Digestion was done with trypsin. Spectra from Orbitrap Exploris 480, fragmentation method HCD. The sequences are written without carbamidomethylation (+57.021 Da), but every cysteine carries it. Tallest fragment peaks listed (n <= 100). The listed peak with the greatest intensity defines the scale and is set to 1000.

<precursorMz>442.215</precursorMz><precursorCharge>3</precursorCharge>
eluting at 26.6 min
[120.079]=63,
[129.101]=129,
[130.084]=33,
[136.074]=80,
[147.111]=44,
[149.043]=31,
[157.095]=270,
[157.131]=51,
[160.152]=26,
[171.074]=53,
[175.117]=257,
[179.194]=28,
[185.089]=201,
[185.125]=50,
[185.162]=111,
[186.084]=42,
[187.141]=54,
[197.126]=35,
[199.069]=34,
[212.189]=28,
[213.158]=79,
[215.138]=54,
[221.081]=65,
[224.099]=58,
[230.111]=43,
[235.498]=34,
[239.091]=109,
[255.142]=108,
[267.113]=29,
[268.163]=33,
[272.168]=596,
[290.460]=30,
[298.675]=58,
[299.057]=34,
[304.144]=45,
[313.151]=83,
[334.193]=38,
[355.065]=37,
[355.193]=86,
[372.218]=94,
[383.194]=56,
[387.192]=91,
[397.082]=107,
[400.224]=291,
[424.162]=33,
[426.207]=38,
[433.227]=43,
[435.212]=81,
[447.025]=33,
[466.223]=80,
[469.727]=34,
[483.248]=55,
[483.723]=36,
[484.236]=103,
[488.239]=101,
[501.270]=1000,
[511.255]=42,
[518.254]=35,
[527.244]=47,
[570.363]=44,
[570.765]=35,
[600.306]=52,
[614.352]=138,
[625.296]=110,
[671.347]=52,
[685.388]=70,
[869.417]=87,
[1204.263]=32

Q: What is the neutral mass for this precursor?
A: The calculation (m/z − 1.00728) × 3 returns 1323.623 Da.

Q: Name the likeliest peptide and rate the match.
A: SPSPSPFHTPDR
Estimated confidence: fairly high
Competing matches: SPSPSPFHTDPR [very low]
The order of two neighbouring residues is in doubt.

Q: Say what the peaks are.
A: 157.095 -> a2 | 175.117 -> y1 | 185.089 -> b2 | 625.296 -> y5 | 488.239 -> y4 | 387.192 -> y3 | 869.417 -> y7 | 313.151 -> y5^2 | 435.212 -> y7^2 | 466.223 -> PSPSP internal | 120.079 -> imm F | 527.244 -> y9^2 | 304.144 -> y5-H2O^2 | 426.207 -> y7-H2O^2 | 570.765 -> y10^2 | 518.254 -> y9-H2O^2 | 469.727 -> y8-H2O^2

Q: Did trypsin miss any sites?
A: Count: 0.